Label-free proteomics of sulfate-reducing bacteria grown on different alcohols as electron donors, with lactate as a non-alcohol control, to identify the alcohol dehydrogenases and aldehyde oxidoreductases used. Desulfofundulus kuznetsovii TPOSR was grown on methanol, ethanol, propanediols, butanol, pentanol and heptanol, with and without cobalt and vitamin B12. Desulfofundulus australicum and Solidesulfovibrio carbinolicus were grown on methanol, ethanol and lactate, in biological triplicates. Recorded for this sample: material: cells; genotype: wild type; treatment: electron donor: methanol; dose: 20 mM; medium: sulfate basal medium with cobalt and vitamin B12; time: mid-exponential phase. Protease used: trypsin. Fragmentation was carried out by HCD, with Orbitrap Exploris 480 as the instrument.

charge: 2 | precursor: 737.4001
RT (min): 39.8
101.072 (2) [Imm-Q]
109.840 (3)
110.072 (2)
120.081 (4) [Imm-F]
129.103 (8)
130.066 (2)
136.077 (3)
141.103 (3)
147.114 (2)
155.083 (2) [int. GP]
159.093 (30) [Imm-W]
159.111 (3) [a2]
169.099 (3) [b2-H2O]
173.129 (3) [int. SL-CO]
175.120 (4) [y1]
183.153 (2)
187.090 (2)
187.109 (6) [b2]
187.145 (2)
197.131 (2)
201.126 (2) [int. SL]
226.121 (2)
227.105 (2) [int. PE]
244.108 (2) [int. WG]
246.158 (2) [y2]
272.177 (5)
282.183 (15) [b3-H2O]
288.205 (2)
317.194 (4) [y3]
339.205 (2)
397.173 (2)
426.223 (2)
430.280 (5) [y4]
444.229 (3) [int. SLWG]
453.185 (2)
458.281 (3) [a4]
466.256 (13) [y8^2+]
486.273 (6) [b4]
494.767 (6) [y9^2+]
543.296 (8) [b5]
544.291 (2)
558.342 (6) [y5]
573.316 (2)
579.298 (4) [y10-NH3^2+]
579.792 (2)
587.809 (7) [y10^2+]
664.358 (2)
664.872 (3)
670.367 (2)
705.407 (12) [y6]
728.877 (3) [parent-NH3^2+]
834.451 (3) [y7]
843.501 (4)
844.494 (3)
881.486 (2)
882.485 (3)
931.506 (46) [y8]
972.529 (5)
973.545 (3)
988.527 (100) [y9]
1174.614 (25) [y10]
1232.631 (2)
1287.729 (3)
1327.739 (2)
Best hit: VSLWGPEFQLAAR (99%)
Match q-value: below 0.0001 | Protein match: Thiamine pyrimidine synthase (C3Y92_16135, A0A4P6HNN1)